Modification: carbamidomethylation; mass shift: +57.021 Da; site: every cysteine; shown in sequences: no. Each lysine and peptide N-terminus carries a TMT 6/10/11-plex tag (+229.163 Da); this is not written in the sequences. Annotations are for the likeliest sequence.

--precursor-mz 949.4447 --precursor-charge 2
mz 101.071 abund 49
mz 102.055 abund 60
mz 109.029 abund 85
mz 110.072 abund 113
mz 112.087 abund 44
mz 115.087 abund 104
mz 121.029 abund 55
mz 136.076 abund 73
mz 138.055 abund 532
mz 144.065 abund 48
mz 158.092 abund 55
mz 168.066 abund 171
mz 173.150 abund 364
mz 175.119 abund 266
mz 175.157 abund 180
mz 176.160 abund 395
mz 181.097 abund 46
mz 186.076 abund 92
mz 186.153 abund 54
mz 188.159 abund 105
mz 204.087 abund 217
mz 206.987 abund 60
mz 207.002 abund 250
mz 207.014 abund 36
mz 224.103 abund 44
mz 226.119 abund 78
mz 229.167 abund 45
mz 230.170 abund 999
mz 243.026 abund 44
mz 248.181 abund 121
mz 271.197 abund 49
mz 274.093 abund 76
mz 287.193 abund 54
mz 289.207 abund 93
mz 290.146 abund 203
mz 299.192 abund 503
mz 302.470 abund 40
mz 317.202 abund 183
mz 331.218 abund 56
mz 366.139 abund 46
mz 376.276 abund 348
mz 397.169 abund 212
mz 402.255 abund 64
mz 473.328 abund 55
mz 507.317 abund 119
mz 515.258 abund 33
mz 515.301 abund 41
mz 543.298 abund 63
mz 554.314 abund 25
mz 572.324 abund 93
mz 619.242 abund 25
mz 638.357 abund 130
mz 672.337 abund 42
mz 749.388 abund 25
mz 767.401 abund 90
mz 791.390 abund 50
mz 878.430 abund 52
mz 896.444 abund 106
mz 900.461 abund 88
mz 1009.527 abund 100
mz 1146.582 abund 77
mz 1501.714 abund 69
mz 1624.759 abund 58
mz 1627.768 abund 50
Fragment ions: 230.17 tag ion, 376.28 y1, 397.17 b1, 638.36 y3, 507.32 y2, 110.07 imm H, 896.44 y5, 1009.53 y6, 767.40 y4, 900.46 parent-H3PO4(2+), 1146.58 y7, 1501.71 y10, 102.06 imm E, 878.43 y5-H2O, 791.39 b5-H3PO4, 749.39 y4-H2O
First choice: S[Phospho]PEEHLEEMMK
Confidence: near certain
Also possible: none
Monoisotopic mass: 1896.8768 Da | Cleavages seen: 8 of 10 | Observed mass: 1896.875 Da | Residues whose order the peaks leave open: P2-E4

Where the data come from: Biological source: Homo sapiens. The sample: strain: MCF-7; material: cells; mixed conditions: estrogen; estrogen plus rapamycin. For these measurements the instrument was Q Exactive.